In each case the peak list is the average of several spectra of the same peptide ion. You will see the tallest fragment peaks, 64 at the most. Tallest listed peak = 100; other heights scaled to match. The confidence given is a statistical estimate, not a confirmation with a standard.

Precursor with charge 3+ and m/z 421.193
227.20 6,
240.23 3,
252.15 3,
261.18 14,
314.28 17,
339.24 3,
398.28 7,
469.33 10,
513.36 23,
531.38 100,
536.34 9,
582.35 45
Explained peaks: y5 = 531.38; y3-NH3 = 314.28; y5-H2O = 513.36
Top candidate: EFDAHMEAVGR (prob. 0.60)

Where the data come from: Sample from Zea mays. The technique used to fragment the peptides was HCD. Fragment m/z values are accurate only to about 0.5.